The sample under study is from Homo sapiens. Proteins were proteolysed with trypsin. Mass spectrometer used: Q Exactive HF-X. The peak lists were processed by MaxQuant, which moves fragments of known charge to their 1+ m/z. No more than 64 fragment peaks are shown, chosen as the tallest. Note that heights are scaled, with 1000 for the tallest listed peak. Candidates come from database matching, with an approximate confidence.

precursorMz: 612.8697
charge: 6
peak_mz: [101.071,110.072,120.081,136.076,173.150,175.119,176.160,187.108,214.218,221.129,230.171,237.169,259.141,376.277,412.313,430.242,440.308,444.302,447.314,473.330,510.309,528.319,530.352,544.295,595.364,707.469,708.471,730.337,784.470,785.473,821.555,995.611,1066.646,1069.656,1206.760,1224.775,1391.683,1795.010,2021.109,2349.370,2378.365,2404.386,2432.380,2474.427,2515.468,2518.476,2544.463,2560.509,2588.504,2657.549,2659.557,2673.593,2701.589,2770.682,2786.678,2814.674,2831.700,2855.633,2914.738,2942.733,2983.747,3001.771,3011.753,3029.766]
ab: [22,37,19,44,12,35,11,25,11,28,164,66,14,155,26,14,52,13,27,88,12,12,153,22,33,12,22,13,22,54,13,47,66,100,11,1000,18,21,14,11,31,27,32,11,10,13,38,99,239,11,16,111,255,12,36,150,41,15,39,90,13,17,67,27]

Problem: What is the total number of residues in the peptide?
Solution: Length: 23 residues.

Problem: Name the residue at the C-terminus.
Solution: Lysine, symbol K.

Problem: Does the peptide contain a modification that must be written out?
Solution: Reportable modification: yes; a TMT 6/10/11-plex tag on the N-terminus, a TMT 6/10/11-plex tag on K9, a TMT 6/10/11-plex tag on K10, a TMT 6/10/11-plex tag on K13 and a TMT 6/10/11-plex tag on K23.

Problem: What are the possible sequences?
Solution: [TMT6plex]-TSSSETEEK[TMT6plex]K[TMT6plex]PEK[TMT6plex]PLILQSLGPK[TMT6plex] [firm]

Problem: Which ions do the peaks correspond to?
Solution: 101.071 -> imm Q | 230.171 -> intact tag | 237.169 -> y(2)++ | 376.277 -> y(1) | 473.330 -> y(2) | 530.352 -> y(3) | 1795.010 -> b(10) | 2021.109 -> b(12) | 2378.365 -> b(13) | 2560.509 -> a(15) | 2588.504 -> b(15) | 2673.593 -> a(16) | 2701.589 -> b(16) | 2786.678 -> a(17) | 2814.674 -> b(17) | 2914.738 -> a(18) | 2942.733 -> b(18) | 3001.771 -> a(19) | 3011.753 -> b(19)-H2O | 3029.766 -> b(19)

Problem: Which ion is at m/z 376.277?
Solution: The m/z 376.277 peak is y(1), meaning the last residue (K), charge 1+.

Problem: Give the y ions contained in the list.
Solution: y1, y2 and y3.